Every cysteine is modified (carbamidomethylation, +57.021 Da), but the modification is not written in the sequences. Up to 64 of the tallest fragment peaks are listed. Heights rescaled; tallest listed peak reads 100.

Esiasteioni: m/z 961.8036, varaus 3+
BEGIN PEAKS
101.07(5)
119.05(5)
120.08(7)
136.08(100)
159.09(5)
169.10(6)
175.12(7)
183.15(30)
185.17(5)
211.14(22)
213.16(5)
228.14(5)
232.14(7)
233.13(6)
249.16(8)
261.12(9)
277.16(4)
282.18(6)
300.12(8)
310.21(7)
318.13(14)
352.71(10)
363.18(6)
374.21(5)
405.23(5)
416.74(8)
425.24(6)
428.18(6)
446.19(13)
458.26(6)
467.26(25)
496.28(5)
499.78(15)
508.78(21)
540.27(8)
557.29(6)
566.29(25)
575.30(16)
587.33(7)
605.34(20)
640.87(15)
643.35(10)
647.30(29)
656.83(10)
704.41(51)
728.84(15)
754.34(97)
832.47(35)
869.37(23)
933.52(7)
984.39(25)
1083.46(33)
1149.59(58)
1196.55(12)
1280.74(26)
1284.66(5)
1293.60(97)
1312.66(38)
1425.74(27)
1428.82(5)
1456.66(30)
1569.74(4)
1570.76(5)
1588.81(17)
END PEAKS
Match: [Acetyl]-HGGLSLVQTTDYIYPIVDDPYMMGR
Confidence in the match: good
Mods: acetylation on the N-terminus
Molecular formula: C129H195N31O40S2
Matched intensity: 56%
Stretches of unproven order: H1-Y12, P20-M22
Marked peaks: 101.07 imm Q; 136.08 imm Y; 175.12 y1+; 183.15 internal PI-CO; 185.17 internal LV-CO; 211.14 internal PI; 213.16 internal LV; 228.14 internal VQ; 232.14 y2+; 233.13 internal YP-CO; 249.16 internal YI-CO; 261.12 internal YP; 277.16 internal YI; 300.12 internal TTD-H2O; 310.21 internal PIV; 318.13 internal TTD; 363.18 y3+; 374.21 internal IYP; 425.24 internal PIVD; 446.19 internal QTTD; 540.27 internal PIVDD; 647.30 y11++; 728.84 y12++; 754.34 y6+; 869.37 y7+; 984.39 y8+; 1083.46 y9+; 1196.55 y10+; 1293.60 y11+; 1456.66 y12+; 1569.74 y13+; 1570.76 y13+ iso1

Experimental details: Source species: Homo sapiens. Sample conditions: material: bladder tissue; method: LC-MS/MS, Q Exactive HF. Digest: trypsin. MS/MS fragmentation: HCD.